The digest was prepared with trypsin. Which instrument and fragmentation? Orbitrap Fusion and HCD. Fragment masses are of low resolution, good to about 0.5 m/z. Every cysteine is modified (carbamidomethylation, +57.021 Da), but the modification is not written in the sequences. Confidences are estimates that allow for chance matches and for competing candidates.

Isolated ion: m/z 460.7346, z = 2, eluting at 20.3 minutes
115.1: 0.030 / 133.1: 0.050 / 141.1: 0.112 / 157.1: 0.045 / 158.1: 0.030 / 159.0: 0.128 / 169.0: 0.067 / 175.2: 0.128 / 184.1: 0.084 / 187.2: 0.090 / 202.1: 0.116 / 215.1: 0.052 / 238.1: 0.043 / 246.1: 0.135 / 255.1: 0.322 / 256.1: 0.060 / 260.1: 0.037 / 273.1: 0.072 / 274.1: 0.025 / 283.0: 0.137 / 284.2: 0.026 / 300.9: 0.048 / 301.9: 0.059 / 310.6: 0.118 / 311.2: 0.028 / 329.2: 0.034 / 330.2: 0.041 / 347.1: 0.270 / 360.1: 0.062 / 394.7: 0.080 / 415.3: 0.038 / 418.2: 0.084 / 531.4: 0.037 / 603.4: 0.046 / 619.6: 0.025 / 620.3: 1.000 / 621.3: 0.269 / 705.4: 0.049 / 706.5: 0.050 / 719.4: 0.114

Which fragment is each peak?
175.2 (y1), 246.1 (y2), 347.1 (y3), 620.3 (y5), 310.6 (y5++), 719.4 (y6), 360.1 (y6++), 115.1 (b2), 202.1 (b3), 157.1 (y1-H2O), 329.2 (y3-H2O), 330.2 (y3-NH3), 184.1 (b3-H2O), 283.0 (b4-H2O), 273.1 (a4), 621.3 (y5 13C)

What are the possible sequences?
GGSVCITAR (99%)

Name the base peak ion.
For m/z 620.3, the assignment is y5: the last 5 residues (CITAR), charge 1+.

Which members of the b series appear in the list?
b2 and b3.